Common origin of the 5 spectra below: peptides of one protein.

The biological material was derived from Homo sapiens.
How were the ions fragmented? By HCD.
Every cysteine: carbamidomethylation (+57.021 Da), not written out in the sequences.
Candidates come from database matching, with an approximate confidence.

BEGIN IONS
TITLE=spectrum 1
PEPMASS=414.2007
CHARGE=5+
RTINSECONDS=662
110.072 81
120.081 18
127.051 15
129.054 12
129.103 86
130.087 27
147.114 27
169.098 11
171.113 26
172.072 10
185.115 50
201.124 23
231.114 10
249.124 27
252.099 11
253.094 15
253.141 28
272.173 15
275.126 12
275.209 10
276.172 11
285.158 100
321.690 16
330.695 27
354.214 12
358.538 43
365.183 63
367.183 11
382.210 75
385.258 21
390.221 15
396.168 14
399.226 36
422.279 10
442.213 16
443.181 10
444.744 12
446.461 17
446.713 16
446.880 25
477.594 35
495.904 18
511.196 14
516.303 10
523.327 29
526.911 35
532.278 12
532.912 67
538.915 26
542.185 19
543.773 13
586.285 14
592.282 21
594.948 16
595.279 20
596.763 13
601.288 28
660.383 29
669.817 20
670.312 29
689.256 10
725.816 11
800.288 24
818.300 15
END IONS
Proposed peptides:
1) LGNPAEFHDSSDHHTFKK, probability 0.99
Peaks accounted for:
- imm. H, 110.072
- imm. F, 120.081
- y1-18, 129.103
- y1-17, 130.087
- y1, 147.114
- internal PA, 169.098
- b2, 171.113
- internal GN, 172.072
- internal TF-18, 231.114
- internal TF, 249.124
- internal HD, 253.094
- internal HH, 275.126
- y2, 275.209
- internal FK, 276.172
- b3, 285.158
- y5-18^2, 321.690
- y5^2, 330.695
- a4, 354.214
- b4-17, 365.183
- b4, 382.210
- y6-18^2, 390.221
- y6^2, 399.226
- y3, 422.279
- y11^3, 446.880
- y12^3, 495.904
- y4, 523.327
- y13^3, 538.915
- y9^2, 543.773
- y10-18^2, 592.282
- y15^3, 594.948
- y15^3 isotope, 595.279
- y10^2, 601.288
- y5, 660.383
- y11^2, 669.817

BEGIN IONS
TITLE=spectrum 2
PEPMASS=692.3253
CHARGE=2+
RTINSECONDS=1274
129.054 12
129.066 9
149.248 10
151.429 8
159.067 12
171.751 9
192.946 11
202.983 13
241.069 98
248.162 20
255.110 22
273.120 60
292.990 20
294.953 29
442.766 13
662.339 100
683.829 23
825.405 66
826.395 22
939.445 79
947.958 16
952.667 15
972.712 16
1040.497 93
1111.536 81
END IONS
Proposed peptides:
1) GSQATNYGEDLTK, probability 0.99
Peaks accounted for:
- y2, 248.162
- b3-18, 255.110
- b3, 273.120
- y6, 662.339
- y7, 825.405
- y8, 939.445
- y9, 1040.497
- y10, 1111.536

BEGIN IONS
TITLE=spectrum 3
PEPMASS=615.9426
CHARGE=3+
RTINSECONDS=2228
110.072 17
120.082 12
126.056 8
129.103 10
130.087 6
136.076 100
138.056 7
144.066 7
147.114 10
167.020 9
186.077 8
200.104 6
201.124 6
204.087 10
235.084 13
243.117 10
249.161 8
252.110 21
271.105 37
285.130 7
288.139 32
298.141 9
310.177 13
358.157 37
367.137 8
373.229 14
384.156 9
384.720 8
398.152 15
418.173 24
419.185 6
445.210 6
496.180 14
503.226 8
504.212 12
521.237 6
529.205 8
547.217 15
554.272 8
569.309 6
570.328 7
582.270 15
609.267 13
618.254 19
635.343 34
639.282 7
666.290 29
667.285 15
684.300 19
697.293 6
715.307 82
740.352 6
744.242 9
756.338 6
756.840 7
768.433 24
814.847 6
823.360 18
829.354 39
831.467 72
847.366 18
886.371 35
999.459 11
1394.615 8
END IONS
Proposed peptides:
1) QATYGYYLGNPAEFHD, probability 0.99
Peaks accounted for:
- imm. H, 110.072
- imm. F, 120.082
- imm. Y, 136.076
- b2, 200.104
- y2, 271.105
- internal PAE, 298.141
- y6^2, 358.157
- internal YGY, 384.156
- y3, 418.173
- internal PAEF, 445.210
- b5-18, 503.226
- b5-17, 504.212
- b5, 521.237
- y4-18, 529.205
- y4, 547.217
- internal PAEFH, 582.270
- y5, 618.254
- b6-18, 666.290
- b6, 684.300
- y6-18, 697.293
- y6, 715.307
- y7, 829.354
- b7, 847.366
- y8, 886.371
- y9, 999.459

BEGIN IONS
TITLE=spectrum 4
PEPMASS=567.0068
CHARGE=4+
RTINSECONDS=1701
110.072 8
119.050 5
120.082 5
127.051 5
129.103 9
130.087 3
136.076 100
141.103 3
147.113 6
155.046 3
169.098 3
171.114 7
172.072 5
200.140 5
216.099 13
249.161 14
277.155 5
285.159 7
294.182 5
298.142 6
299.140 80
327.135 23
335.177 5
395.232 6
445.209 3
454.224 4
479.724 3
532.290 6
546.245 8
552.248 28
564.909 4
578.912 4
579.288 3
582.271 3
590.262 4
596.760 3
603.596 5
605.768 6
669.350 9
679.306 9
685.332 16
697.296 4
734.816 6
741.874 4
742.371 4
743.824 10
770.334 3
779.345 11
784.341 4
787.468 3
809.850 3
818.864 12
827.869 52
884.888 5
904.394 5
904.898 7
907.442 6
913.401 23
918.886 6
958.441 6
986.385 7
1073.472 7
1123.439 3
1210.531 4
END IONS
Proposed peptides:
1) YYLGNPAEFHDSSDHHTFK, probability 0.99
Peaks accounted for:
- imm. H, 110.072
- imm. F, 120.082
- y1-18, 129.103
- y1-17, 130.087
- imm. Y, 136.076
- internal PA-28, 141.103
- y1, 147.113
- internal PA, 169.098
- internal LG, 171.114
- internal GN, 172.072
- y2-17, 277.155
- internal LGN, 285.159
- y2, 294.182
- internal PAE, 298.142
- a2, 299.140
- b2, 327.135
- y5^2, 335.177
- y3, 395.232
- internal PAEF, 445.209
- y8^2, 479.724
- y4, 532.290
- y14^3, 552.248
- internal PAEFH, 582.271
- y15^3, 590.262
- y10-18^2, 596.760
- y10^2, 605.768
- y5, 669.350
- y11^2, 679.306
- internal PAEFHD, 697.296
- y12-18^2, 734.816
- y12^2, 743.824
- y13-18^2, 770.334
- y13^2, 779.345
- y14-18^2, 818.864
- y14^2, 827.869
- y15^2, 884.888
- y16-18^2, 904.394
- y16-18^2 isotope, 904.898
- y16^2, 913.401
- y8, 958.441
- y9, 1073.472
- y10, 1210.531

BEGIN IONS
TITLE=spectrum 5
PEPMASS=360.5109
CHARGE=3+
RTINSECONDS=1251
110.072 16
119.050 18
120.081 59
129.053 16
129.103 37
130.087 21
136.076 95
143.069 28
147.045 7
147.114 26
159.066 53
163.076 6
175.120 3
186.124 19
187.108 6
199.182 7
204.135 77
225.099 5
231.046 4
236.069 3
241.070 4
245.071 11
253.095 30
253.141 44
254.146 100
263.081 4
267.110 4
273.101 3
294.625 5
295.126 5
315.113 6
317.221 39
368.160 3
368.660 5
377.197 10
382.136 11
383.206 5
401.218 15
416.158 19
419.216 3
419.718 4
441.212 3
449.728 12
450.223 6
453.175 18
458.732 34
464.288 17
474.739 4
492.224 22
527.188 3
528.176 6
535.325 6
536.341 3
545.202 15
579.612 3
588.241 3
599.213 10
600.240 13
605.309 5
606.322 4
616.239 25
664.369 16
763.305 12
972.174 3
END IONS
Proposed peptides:
1) YDHEAFLGK, probability 0.99
Peaks accounted for:
- imm. H, 110.072
- imm. F, 120.081
- y1-18, 129.103
- y1-17, 130.087
- imm. Y, 136.076
- y1, 147.114
- y2-18, 186.124
- y2-17, 187.108
- y2, 204.135
- internal DH-28, 225.099
- internal DH, 253.095
- internal HE, 267.110
- b4^2, 273.101
- y3, 317.221
- internal DHE, 382.136
- y7^2, 401.218
- b3, 416.158
- y8-18^2, 449.728
- y8-17^2, 450.223
- internal DHEA, 453.175
- y8^2, 458.732
- y4, 464.288
- b4-18, 527.188
- y5, 535.325
- b4, 545.202
- a5, 588.241
- b5, 616.239
- y6, 664.369
- b6, 763.305

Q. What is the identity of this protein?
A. Reticulocalbin-1 (RCN1, Q15293).

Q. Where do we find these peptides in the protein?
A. YDHEAFLGK (58-66), QATYGYYLGNPAEFHD (142-157), YYLGNPAEFHDSSDHHTFK (147-165), LGNPAEFHDSSDHHTFKK (149-166), GSQATNYGEDLTK (314-326).

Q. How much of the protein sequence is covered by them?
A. 47 of its 331 residues (14%).